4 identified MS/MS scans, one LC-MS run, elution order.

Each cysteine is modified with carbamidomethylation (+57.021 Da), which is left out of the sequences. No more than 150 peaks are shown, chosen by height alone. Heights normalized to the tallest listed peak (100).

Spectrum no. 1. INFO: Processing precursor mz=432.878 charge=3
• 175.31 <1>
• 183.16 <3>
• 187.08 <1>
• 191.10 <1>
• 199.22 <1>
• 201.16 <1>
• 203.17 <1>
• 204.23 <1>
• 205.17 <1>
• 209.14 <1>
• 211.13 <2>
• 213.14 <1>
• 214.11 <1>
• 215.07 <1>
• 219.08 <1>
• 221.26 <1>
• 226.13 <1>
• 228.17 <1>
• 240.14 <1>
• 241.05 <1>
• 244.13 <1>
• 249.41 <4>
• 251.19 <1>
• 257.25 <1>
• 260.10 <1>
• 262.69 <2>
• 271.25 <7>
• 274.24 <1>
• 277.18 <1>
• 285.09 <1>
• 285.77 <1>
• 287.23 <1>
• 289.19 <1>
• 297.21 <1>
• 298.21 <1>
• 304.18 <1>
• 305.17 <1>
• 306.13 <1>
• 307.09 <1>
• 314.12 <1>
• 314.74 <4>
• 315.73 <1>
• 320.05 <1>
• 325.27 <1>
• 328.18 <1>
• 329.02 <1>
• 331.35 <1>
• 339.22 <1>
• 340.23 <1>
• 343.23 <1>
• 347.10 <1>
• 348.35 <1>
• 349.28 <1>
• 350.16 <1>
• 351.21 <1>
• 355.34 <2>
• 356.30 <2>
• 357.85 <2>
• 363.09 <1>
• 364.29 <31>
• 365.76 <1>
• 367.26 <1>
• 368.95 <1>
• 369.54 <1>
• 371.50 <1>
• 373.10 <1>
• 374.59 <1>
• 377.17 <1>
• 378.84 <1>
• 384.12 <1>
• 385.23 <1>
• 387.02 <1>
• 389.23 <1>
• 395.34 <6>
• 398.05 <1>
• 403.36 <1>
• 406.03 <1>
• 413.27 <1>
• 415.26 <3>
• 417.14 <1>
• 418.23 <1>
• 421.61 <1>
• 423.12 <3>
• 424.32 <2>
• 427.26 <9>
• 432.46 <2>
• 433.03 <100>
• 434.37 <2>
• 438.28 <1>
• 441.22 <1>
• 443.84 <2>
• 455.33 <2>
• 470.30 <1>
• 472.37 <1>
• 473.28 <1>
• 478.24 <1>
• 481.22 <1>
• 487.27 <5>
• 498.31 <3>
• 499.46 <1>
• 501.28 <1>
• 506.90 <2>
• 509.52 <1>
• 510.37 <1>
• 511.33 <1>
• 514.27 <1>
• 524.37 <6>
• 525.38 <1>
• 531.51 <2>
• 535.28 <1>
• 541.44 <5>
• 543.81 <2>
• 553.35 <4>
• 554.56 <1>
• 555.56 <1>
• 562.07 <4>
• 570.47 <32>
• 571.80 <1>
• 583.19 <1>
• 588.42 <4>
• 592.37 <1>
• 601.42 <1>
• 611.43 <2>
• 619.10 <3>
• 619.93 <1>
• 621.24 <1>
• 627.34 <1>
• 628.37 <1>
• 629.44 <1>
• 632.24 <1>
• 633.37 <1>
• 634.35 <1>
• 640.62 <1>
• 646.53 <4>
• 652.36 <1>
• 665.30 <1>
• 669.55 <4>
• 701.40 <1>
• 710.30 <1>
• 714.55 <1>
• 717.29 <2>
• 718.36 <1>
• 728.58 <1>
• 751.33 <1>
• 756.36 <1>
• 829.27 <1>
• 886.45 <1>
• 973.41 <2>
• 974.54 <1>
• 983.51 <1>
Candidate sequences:
#1 LPLSGDSEGHER (almost certain)
Chemical formula: C53H85N17O21
Matched intensity: 14%
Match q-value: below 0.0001
From protein: Triple functional domain protein (Trio, Q0KL02)
Location: 2396-2407
Species: Mus musculus
Ion assignments:
a2 183.16
b2 211.13
y2 304.18
y6++ 357.85
y11+++ 395.34
y7++ 415.26
y3-H2O 423.12
prec-H2O+++ 427.26
y8++ 443.84
y9++ 487.27
y4 498.31
y4 iso1 499.46
y10++ 543.81
b11++ 562.07
y8 886.45
y9 973.41
y9 iso1 974.54

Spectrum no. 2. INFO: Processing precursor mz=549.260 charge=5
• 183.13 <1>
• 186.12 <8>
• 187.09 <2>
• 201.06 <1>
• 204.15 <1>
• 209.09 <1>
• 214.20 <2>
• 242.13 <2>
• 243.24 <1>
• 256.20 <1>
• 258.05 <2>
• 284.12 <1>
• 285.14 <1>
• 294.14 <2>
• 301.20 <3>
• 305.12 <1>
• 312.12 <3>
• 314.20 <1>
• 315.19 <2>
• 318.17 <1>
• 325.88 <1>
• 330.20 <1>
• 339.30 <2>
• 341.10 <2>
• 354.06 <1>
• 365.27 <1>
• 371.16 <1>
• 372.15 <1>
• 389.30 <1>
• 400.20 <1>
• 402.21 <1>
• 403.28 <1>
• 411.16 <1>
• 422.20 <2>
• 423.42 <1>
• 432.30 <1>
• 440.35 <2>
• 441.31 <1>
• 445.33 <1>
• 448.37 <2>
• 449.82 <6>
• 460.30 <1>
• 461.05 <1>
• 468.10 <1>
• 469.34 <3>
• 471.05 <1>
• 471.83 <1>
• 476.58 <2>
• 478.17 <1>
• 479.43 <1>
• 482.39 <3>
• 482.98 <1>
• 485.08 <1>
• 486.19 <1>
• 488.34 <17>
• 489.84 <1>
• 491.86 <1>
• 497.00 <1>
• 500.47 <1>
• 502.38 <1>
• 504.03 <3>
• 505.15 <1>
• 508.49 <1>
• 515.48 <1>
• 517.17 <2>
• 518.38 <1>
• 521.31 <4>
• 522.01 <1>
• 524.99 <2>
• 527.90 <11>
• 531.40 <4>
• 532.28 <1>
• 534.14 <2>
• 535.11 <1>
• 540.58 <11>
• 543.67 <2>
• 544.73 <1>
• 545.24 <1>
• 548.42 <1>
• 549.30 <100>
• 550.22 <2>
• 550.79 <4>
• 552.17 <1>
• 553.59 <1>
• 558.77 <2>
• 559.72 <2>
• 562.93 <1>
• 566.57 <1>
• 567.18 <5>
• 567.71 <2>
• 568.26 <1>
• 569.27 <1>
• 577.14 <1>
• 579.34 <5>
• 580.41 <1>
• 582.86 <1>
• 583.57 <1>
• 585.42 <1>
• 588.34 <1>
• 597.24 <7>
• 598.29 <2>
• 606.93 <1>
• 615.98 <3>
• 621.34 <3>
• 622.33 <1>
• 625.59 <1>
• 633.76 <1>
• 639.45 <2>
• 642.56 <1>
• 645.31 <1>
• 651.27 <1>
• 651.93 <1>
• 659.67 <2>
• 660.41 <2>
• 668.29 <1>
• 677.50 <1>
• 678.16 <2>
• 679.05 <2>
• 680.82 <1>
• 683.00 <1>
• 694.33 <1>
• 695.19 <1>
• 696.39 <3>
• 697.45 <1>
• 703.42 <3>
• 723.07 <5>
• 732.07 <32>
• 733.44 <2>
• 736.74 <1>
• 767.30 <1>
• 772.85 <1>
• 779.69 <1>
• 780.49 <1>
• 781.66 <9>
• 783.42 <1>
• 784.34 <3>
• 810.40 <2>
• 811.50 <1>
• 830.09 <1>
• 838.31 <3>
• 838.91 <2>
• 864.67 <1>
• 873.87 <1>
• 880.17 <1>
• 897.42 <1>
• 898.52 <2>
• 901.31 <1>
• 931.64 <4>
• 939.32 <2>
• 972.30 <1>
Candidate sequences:
#1 EPIQEVNADANVGSGKPGEENEHHGK (almost certain)
Chemical formula: C113H176N36O44
Matched intensity: 28%
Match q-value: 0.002
From protein: Cytoskeleton-associated protein 2 (Ckap2, Q3V1H1)
Location: 517-542
Species: Mus musculus
Ion assignments:
y2-H2O 186.12
y2 204.15
a3 312.12
y13+++ 469.34
y14+++ 488.34
y15+++ 521.31
y10++ 567.18
b5-H2O 579.34
b5-H2O iso1 580.41
b5 597.24
b5 iso1 598.29
y18+++ 621.34
b6 696.39
b6 iso1 697.45
y14-H2O++ 723.07
y14++ 732.07
y15++ 781.66
b7 810.40
b7 iso1 811.50
y16++ 838.31
y18++ 931.64

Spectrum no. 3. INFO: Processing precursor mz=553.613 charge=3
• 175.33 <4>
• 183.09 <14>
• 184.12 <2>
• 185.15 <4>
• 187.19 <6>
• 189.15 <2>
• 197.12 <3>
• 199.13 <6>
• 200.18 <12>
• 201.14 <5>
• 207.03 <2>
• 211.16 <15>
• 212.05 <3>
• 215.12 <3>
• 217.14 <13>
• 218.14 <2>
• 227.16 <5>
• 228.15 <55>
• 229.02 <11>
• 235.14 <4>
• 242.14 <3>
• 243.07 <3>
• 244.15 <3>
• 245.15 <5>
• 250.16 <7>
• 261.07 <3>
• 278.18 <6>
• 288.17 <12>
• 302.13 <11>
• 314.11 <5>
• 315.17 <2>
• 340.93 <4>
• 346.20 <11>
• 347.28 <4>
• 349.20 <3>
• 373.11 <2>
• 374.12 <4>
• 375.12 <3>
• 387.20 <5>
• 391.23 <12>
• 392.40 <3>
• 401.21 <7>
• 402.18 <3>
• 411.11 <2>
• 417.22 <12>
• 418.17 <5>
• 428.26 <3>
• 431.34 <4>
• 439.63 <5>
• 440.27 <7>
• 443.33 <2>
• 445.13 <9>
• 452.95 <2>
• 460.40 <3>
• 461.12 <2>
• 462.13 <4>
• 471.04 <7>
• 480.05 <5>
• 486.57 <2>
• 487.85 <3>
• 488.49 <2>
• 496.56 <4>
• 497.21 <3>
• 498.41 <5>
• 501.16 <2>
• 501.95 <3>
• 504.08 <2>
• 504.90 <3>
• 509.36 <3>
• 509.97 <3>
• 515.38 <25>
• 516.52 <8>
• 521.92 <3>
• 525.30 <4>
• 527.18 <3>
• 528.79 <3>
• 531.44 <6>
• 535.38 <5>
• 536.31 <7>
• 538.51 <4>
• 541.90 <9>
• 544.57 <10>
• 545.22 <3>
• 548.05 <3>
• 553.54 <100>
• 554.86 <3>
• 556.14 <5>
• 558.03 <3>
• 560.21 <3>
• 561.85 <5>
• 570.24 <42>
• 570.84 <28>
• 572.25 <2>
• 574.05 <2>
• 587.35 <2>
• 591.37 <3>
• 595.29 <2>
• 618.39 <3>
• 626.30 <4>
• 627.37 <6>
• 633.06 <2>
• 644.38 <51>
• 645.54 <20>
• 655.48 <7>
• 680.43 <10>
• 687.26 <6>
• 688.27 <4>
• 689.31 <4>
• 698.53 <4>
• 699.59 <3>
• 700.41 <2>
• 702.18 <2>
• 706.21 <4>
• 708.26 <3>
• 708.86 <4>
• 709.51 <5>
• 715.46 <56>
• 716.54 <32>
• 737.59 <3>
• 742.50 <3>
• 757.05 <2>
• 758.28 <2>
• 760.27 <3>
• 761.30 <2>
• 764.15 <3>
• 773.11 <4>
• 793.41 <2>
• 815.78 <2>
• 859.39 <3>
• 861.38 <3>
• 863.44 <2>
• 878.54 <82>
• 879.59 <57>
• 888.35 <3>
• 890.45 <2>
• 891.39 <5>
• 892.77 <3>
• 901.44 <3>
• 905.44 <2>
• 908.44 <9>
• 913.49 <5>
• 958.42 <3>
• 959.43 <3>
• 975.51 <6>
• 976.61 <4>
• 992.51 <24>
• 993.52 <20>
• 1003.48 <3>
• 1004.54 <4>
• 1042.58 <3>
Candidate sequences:
#1 LLSSIADDEQPDSIR (almost certain)
Chemical formula: C69H115N19O28
Matched intensity: 13%
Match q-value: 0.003
From protein: tRNA-specific adenosine deaminase 1 (Adat1, Q9JHI2)
Location: 440-454
Species: Mus musculus
Ion assignments:
b2 227.16
y2 288.17
b4 401.21
y5-NH3 570.24
y5 587.35
y6 715.46
y6 iso1 716.54

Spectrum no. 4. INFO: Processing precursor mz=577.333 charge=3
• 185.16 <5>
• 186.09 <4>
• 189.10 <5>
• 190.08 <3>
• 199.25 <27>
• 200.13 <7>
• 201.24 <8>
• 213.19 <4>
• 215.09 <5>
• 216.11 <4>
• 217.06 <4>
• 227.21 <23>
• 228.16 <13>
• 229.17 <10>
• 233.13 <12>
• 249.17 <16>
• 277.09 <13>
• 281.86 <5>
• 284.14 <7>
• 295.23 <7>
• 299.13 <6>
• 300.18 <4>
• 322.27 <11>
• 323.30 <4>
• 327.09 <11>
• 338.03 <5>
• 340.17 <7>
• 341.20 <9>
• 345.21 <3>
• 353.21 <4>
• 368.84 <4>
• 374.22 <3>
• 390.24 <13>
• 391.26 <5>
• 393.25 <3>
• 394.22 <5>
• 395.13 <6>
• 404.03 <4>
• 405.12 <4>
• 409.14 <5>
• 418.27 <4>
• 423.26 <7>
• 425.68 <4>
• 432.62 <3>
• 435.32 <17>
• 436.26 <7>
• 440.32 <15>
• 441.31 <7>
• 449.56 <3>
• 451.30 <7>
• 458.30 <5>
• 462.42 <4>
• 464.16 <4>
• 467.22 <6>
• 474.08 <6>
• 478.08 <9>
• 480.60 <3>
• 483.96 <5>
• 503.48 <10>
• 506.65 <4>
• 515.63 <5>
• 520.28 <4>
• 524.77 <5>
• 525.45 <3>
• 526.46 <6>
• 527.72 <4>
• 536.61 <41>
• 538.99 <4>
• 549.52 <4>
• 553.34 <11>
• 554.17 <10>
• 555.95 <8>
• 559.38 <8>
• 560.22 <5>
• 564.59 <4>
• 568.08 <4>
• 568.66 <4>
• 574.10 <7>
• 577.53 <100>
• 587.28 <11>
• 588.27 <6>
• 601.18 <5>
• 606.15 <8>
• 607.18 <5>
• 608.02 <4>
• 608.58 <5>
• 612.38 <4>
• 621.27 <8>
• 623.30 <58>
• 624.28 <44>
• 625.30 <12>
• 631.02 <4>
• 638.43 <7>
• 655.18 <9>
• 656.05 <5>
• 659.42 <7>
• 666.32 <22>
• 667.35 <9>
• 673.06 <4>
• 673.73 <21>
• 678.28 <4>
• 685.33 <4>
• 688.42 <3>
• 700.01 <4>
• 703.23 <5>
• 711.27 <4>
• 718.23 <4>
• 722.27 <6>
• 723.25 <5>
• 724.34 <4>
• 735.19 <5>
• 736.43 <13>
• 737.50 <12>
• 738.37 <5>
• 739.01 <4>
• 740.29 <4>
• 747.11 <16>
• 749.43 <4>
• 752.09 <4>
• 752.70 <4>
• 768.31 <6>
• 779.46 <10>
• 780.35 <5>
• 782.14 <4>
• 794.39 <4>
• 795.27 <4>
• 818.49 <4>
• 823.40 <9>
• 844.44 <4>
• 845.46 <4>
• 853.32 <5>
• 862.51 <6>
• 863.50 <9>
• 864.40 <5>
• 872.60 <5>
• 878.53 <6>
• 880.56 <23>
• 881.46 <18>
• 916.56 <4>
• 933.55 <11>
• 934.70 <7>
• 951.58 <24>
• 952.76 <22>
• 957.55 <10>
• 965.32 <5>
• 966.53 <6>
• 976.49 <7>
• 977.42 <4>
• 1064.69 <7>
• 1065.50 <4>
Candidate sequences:
#1 ILLYYIAGSLSTLFR (almost certain)
Chemical formula: C84H132N18O21
Matched intensity: 21%
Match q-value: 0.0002
From protein: Histone acetyltransferase type B catalytic subunit (Hat1, Q8BY71)
Location: 71-85
Species: Mus musculus
Ion assignments:
a2 199.25
b2 227.21
y2 322.27
y3-NH3 418.27
y3 435.32
y3 iso1 436.26
y5 623.30
b5 666.32
b5 iso1 667.35
y6 736.43
b6 779.46
b6 iso1 780.35
y8 880.56
y9 951.58
y10 1064.69
y10 iso1 1065.50

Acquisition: The biological material was derived from Mus musculus. The study asks which proteins the TP53 target E3 ubiquitin ligase RNF144B controls during suppression of transformation. Oncogene-expressing (E1A and HRas G12V) mouse embryonic fibroblasts carrying a control shRNA against Renilla luciferase or an shRNA against Rnf144b were compared by label-free steady-state proteomics in three biological replicates each. Sample conditions: material: oncogene-expressing (E1A, HRas G12V) mouse embryonic fibroblasts; genotype: Rnf144b knockdown (shRNA); medium: DMEM with 10% FBS. Proteins were proteolysed with trypsin. Which instrument and fragmentation? Orbitrap Eclipse and HCD. Fragment m/z values are accurate only to about 0.5.